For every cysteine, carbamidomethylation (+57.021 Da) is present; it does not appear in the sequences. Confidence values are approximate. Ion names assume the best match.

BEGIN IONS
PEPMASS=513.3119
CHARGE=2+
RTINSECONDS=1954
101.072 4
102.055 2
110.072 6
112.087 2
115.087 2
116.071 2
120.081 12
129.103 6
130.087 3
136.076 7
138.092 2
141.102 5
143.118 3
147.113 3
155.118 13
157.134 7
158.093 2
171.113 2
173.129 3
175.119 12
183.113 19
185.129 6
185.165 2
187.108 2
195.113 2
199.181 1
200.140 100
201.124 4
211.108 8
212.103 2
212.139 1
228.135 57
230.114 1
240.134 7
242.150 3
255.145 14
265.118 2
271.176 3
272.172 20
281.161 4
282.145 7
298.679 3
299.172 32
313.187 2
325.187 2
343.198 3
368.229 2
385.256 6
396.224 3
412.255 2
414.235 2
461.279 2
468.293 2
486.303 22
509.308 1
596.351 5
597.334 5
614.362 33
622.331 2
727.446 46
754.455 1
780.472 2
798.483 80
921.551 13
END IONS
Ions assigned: y1 = 175.119, y2 = 272.172, y3 = 385.256, y4 = 486.303, y5 = 614.362, y6 = 727.446, y7 = 798.483, b2 = 228.135, b3 = 299.172, b4 = 412.255, y1-NH3 = 158.093, y2-NH3 = 255.145, y3-NH3 = 368.229, y4-H2O = 468.293, y5-H2O = 596.351, y5-NH3 = 597.334, y5-H2O(2+) = 298.679, y7-H2O = 780.472, b2-NH3 = 211.108, b3-H2O = 281.161, b3-NH3 = 282.145, a2 = 200.140, a3 = 271.176, LA-CO internal = 157.134, LA internal = 185.129, QT-H2O internal = 212.103, QT internal = 230.114, LQ internal = 242.150, ALQ internal = 313.187, LQT-H2O internal = 325.187, LQT internal = 343.198, ALQT internal = 414.235, immonium Q = 101.072, immonium R-NH3 = 112.087
Possible peptides:
* NLALQTLPR - 0.99
Modifications: none
Calculated mass: 1024.6029 Da
Error: +6.2 ppm
Explained intensity: 78%
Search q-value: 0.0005
Precursor neutral mass: 1024.609 Da

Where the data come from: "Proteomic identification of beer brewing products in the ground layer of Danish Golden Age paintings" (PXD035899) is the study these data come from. Sample details: material: painting ground layer (canvas). Digested with trypsin. MS2 spectra: HCD, acquired on Q Exactive HF.